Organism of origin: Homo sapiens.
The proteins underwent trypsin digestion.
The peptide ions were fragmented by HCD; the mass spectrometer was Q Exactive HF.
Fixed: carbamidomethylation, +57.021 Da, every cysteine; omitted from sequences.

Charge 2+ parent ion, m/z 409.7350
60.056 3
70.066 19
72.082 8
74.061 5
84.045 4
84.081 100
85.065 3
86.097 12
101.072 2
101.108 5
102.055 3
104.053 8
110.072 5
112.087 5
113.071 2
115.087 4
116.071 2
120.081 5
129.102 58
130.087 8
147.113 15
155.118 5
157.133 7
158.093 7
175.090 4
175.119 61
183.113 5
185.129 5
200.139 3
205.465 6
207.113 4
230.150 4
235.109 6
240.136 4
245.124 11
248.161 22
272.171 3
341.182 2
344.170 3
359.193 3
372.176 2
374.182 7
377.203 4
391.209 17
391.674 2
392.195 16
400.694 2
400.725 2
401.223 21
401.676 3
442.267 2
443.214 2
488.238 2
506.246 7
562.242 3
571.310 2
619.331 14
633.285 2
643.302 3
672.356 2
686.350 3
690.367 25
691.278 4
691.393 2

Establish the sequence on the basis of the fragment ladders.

Neutral mass 817.455 Da (precursor m/z 409.7350, 2+).

y ladder, read from the C-terminal end, beginning with water plus a proton (19.018):
y1 147.113: +128.095 = K
y2 248.161: +101.048 = T
y3 377.203: +129.042 = E
y4 506.246: +129.043 = E
y5 619.331: +113.085 = L/I
y6 690.367: +71.036 = A
Last y -> MH+ (whole peptide): 128.10 = K

b series from the N-terminal end, starting value H+ (1.007):
b2 200.139: +199.132 = a mass that would fit A + K
b4 442.267: +242.128 = a mass that would fit E + L/I, or K + N
b5 571.310: +129.043 = E
b6 672.356: +101.046 = T
Last b -> MH+ - H2O (whole peptide): 128.10 = K

Sequence matched: KALEETK (theoretical mass 817.455 Da). The ladders do not distinguish L from I.

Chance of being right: 99%
Peak labels: 147.113 is y1+, 248.161 is y2+, 377.203 is y3+, 506.246 is y4+, 619.331 is y5+, 690.367 is y6+, 200.139 is b2+, 442.267 is b4+, 571.310 is b5+, 672.356 is b6+, 129.102 is y1-H2O+, 130.087 is y1-NH3+, 230.150 is y2-H2O+, 359.193 is y3-H2O+, 488.238 is y4-H2O+, 183.113 is b2-NH3+, 101.108 is a1+, 400.725 is prec-H2O++, 401.223 is prec-NH3++, 372.176 is LEE internal, 443.214 is ALEE internal, 74.061 is immonium T, 84.045 is immonium E-H2O, 84.081 is immonium K-NH3, 86.097 is immonium L/I, 102.055 is immonium E